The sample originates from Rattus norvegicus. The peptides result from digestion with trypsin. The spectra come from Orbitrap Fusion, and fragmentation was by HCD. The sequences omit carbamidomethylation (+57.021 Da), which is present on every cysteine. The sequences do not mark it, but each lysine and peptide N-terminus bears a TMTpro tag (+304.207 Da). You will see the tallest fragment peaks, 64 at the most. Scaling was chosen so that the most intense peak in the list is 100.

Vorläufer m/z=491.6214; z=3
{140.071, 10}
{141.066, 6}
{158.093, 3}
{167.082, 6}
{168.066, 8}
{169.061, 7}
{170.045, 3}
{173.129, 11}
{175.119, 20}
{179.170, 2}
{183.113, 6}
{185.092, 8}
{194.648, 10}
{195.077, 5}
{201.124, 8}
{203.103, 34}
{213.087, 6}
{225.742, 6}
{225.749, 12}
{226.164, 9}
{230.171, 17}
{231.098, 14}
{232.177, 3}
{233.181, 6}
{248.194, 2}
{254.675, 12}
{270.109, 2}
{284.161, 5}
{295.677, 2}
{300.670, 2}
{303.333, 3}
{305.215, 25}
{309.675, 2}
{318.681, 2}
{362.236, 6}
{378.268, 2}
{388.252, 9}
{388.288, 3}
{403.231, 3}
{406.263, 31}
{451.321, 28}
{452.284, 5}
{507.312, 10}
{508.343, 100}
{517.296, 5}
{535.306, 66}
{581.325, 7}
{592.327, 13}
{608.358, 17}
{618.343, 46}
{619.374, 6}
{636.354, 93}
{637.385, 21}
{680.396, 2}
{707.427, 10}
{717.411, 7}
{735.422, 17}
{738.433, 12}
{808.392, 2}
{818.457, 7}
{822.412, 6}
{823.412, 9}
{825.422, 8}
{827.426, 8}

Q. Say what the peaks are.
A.
451.321 y1
226.164 y1^2+
508.343 y2
254.675 y2^2+
637.385 y3
738.433 y4
406.263 b1
535.306 b2
636.354 b3
735.422 b4
619.374 y3-18
517.296 b2-18
618.343 b3-18
717.411 b4-18
818.457 b5-18
378.268 a1
507.312 a2
608.358 a3
707.427 a4
173.129 internal TV-28
183.113 internal TV-18
201.124 internal TV
203.103 internal ET-28
213.087 internal ET-18
231.098 internal ET
305.215 cleaved tag

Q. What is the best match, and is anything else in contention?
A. TETVTEGK, very strong, 99%

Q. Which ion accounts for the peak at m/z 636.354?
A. The ion observed at m/z 636.354 is b3. It represents the first 3 residues (TET), charge 1+.